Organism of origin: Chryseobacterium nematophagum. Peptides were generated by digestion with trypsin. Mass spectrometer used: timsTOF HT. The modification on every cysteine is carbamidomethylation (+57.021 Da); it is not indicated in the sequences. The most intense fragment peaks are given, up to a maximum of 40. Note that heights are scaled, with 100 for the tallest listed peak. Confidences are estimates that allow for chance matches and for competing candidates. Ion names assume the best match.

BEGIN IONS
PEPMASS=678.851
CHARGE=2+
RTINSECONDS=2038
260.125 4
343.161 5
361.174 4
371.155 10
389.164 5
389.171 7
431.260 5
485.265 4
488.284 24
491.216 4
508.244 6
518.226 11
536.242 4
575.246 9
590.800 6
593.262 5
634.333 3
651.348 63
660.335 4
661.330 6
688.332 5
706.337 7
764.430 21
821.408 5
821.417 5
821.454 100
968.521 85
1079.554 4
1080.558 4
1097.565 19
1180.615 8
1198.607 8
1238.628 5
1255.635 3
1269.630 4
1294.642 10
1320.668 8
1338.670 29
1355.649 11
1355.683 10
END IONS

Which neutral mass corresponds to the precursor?
Evaluating 2 × (m/z − 1.00728) gives 1355.687 Da.

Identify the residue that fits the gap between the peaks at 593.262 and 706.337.
The gap amounts to 113.075; the matching residue is leucine or isoleucine (L/I) at residue mass 113.084.

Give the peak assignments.
260.125 -> b3 | 361.174 -> a4 | 371.155 -> b4-18 | 389.164 -> b4 | 431.260 -> y4 | 488.284 -> y5 | 508.244 -> a5 | 518.226 -> b5-18 | 536.242 -> b5 | 575.246 -> b6-18 | 590.800 -> y11-18(2+) | 593.262 -> b6 | 651.348 -> y6 | 688.332 -> b7-18 | 706.337 -> b7 | 764.430 -> y7 | 821.454 -> y8 | 968.521 -> y9 | 1079.554 -> y10-18 | 1080.558 -> y10-18 isotope | 1097.565 -> y10 | 1180.615 -> y11-18 | 1198.607 -> y11 | 1238.628 -> y12-17 | 1255.635 -> y12

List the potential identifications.
- TGTEFGIYGQGVK [99%]

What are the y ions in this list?
y4, y5, y6, y7, y8, y9, y10, y11 and y12.